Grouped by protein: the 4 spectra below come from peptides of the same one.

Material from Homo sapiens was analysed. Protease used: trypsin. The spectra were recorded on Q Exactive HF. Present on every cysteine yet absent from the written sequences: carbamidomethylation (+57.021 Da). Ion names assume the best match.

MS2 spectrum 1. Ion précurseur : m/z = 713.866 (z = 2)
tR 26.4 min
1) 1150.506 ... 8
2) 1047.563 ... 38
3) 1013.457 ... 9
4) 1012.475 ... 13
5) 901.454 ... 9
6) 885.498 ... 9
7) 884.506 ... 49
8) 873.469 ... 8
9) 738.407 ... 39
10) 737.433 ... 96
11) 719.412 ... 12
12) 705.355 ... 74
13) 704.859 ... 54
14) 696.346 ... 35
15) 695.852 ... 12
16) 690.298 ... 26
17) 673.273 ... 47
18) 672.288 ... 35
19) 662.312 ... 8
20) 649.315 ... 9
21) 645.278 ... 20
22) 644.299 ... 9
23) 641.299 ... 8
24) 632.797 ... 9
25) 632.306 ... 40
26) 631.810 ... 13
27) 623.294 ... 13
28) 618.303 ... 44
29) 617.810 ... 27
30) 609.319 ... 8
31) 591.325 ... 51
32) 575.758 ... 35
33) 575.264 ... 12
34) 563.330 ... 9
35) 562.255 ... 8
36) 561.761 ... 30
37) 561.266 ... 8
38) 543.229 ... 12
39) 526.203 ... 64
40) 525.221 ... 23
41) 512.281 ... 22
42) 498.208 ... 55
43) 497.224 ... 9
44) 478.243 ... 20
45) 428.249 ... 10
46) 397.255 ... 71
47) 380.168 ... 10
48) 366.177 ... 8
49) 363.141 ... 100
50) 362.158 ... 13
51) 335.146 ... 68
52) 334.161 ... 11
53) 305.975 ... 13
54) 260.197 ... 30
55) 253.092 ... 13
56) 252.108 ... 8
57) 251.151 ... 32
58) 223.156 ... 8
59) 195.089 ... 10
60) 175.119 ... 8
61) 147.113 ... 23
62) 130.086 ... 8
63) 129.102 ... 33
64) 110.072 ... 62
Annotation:
H immonium 110.072
y1-H2O 129.102
y1-NH3 130.086
y1 147.113
internal-GH 195.089
internal-HL-CO 223.156
internal-HL 251.151
internal-GGH 252.108
internal-DH 253.092
y2 260.197
b4-H2O 362.158
b4-NH3 363.141
internal-DHL 366.177
b4 380.168
y3 397.255
internal-PKDH 478.243
y4 512.281
b5-H2O 525.221
b5-NH3 526.203
b5 543.229
b10-H2O 2+ 575.264
b10-NH3 2+ 575.758
internal-PKDHL 591.325
b11-H2O 2+ 631.810
b11-NH3 2+ 632.306
b6-H2O 672.288
b6-NH3 673.273
b6 690.298
p-H2O 2+ 704.859
p-NH3 2+ 705.355
y6-H2O 719.412
y6 737.433
y7 884.506
b9-H2O 1012.475
b9-NH3 1013.457
y8 1047.563
b10-NH3 1150.506
Leading candidate: QGGHYFPKDHLK
Certainty: 99%

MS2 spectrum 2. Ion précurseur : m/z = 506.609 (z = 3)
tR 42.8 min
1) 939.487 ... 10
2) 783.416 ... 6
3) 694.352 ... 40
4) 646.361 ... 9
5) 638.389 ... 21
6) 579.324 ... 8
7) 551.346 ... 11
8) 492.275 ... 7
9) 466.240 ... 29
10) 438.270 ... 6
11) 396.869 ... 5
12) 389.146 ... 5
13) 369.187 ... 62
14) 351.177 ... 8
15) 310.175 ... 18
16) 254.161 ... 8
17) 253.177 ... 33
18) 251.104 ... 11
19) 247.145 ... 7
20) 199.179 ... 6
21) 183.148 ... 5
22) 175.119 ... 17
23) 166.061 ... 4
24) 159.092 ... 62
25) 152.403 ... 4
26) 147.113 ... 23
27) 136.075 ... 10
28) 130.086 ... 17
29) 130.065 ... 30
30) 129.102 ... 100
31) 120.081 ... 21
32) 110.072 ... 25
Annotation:
y1-H2O 129.102
y1-NH3 130.086
Y immonium 136.075
y1 147.113
W immonium 159.092
b2 254.161
y2 310.175
b3-H2O 351.177
b3 369.187
internal-DWS 389.146
y3 438.270
b4 466.240
b5 579.324
y5 638.389
b6 694.352
y7 939.487
Leading candidate: RPDPIDWSLKYK
Certainty: 99%

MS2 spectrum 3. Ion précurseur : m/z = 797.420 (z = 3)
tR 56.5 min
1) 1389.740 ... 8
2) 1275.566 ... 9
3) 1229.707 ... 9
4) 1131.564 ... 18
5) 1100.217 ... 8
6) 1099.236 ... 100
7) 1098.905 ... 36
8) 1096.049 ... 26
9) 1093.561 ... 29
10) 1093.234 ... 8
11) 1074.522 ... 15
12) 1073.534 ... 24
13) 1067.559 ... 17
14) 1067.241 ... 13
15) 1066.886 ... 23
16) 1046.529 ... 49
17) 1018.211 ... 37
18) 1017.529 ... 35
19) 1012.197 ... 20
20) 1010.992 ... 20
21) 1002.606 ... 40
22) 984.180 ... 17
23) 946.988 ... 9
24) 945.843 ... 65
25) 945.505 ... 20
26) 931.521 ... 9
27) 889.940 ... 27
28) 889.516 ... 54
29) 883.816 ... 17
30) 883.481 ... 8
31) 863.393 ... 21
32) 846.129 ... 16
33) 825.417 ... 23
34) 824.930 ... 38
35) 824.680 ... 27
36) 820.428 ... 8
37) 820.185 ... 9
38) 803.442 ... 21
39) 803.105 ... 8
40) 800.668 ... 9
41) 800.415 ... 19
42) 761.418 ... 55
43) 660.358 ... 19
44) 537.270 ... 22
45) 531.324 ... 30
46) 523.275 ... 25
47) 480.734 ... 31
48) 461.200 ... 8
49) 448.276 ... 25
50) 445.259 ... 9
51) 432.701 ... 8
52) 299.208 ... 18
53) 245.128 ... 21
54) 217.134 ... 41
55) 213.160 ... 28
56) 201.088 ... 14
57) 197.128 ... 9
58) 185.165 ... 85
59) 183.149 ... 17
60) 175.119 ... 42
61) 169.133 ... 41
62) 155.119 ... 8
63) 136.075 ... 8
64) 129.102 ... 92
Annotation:
y1 175.119
b3 299.208
y8 2+ 445.259
y5 531.324
y6 660.358
y7 761.418
y14 2+ 825.417
y8 889.516
y15 2+ 889.940
y9 1002.606
y17 2+ 1010.992
y18 2+ 1046.529
y19 2+ 1096.049
y20 2+ 1131.564
y11 1229.707
b11 1275.566
y12 1389.740
Leading candidate: KAVAEIEEMCNILKTEGVTVR
Certainty: 99%

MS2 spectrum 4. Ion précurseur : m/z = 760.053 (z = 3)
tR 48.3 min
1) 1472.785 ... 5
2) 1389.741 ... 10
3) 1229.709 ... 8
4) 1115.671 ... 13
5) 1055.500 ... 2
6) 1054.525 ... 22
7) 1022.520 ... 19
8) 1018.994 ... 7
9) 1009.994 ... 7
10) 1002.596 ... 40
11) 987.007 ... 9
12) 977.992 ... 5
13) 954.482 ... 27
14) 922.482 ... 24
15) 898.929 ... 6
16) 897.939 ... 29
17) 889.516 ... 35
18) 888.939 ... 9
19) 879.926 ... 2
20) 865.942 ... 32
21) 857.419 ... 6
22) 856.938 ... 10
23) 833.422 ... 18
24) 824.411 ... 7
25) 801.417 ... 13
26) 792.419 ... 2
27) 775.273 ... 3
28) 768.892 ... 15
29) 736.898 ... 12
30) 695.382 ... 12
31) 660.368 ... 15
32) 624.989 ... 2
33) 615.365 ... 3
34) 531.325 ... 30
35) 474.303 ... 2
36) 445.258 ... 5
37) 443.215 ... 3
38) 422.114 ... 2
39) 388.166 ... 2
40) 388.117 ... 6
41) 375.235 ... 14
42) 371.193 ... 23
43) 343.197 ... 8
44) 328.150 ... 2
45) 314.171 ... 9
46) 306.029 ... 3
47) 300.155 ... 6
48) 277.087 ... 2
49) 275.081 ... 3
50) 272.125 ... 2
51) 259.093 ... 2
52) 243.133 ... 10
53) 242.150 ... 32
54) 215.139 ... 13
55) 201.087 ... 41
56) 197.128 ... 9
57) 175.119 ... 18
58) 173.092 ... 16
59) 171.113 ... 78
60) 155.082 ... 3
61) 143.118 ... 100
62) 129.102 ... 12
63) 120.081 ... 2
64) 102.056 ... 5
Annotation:
E immonium 102.056
a2 143.118
b2 171.113
internal-AE-CO 173.092
y1 175.119
internal-AE 201.087
internal-EI-CO 215.139
b3 242.150
internal-EI 243.133
internal-EE 259.093
internal-CN 275.081
internal-EM[+15.9949] 277.087
internal-VAE 300.155
internal-AEI 314.171
a4 343.197
b4 371.193
y3 375.235
internal-CNI 388.166
internal-M[+15.9949]CN 422.114
internal-AEIE 443.215
y8 2+ 445.258
y4 474.303
y5 531.325
y11 2+ 615.365
y6 660.368
y12 2+ 695.382
y13-CH4SO 2+ 736.898
y13 2+ 768.892
y14-CH4SO 2+ 801.417
y14-H2O 2+ 824.411
y14 2+ 833.422
y15-CH4SO 2+ 865.942
y15-H2O 2+ 888.939
y8 889.516
y15 2+ 897.939
y16-CH4SO 2+ 922.482
y16 2+ 954.482
y17-CH4SO 2+ 987.007
y9 1002.596
y17-H2O 2+ 1009.994
y17 2+ 1018.994
y18-CH4SO 2+ 1022.520
y18 2+ 1054.525
y10 1115.671
y12 1389.741
y13-CH4SO 1472.785
Leading candidate: AVAEIEEM[+15.9949]CNILKTEGVTVR
Certainty: 99%

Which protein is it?
Glycine amidinotransferase, mitochondrial (GATM, P50440).

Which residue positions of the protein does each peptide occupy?
QGGHYFPKDHLK (110-121), KAVAEIEEMCNILKTEGVTVR (122-142), AVAEIEEMCNILKTEGVTVR (123-142), RPDPIDWSLKYK (143-154).

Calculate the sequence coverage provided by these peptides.
45 of its 423 residues (11%).